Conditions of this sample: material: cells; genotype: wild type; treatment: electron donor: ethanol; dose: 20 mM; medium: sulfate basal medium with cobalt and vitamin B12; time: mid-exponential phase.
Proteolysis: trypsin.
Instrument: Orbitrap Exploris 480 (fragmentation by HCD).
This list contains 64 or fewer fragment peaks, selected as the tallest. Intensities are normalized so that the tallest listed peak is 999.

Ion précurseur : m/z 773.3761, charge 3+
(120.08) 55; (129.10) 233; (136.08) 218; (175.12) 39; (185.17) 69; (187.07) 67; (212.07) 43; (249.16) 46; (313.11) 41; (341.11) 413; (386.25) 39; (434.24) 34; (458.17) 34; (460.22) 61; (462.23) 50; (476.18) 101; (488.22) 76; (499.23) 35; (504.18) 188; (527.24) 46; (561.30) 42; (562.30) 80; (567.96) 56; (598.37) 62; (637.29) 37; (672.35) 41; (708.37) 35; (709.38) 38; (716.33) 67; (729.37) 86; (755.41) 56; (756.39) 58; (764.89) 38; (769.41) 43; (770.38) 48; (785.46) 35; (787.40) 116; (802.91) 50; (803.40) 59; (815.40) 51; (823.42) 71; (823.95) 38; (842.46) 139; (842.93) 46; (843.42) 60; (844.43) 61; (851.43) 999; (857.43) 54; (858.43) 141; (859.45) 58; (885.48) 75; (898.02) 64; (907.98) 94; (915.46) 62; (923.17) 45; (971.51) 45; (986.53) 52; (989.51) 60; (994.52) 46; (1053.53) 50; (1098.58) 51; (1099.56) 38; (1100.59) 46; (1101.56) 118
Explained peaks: 120.08 [immonium F], 136.08 [immonium Y], 175.12 [y_1], 187.07 [int. GE], 212.07 [b_3], 313.11 [a_4], 341.11 [b_4], 476.18 [a_5], 488.22 [int. PFDQ], 504.18 [b_5], 561.30 [y_4], 716.33 [int. PFDQID], 729.37 [y_12++], 770.38 [y_6-NH3], 787.40 [y_6], 802.91 [y_13++], 803.40 [y_13++ isotope], 842.93 [y_14-NH3++], 851.43 [y_14++], 858.43 [y_7], 907.98 [y_15++], 986.53 [y_8], 989.51 [y_16++], 1101.56 [y_9]
Plausible peptides:
- GN[Ammonia-loss]GEYIPFDQIDKAPEEKER (more likely than not, 70%)
Precursor neutral mass: 2317.106 Da